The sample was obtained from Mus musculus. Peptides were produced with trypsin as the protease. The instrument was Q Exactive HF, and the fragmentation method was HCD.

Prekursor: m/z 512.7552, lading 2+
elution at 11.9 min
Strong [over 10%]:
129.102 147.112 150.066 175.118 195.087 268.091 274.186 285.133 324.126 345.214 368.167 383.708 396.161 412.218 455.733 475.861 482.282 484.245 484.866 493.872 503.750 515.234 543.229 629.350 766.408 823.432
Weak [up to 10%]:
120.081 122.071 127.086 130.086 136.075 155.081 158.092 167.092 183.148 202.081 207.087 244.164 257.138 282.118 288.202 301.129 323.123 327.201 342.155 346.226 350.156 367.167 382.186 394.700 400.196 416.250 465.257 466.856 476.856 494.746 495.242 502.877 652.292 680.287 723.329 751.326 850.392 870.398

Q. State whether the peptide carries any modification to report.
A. No, nothing to report.

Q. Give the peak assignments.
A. 175.118 y(1) +R, 274.186 y(2) +V, 482.282 y(4) +HA, 629.350 y(5) +F, 766.408 y(6) +H, 383.708 y(6)^2+, 823.432 y(7) +G, 412.218 y(7)^2+, 455.733 y(8)^2+ +S, 484.245 y(9)^2+ +G, 202.081 b(3) +GGS, 396.161 b(5) +GH, 543.229 b(6) +F, 680.287 b(7) +H, 751.326 b(8) +A, 850.392 b(9) +V, 158.092 y(1)-NH3, 465.257 y(4)-NH3, 368.167 a(5), 515.234 a(6), 652.292 a(7), 723.329 a(8), 503.750 parent-H2O^2+, 167.092 GH-CO internal, 195.087 GH internal, 257.138 HF-CO internal, 282.118 SGH internal, 285.133 HF internal, 342.155 GHF internal, 120.081 F immonium

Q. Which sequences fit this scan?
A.
1) GGSGHFHAVR (99%)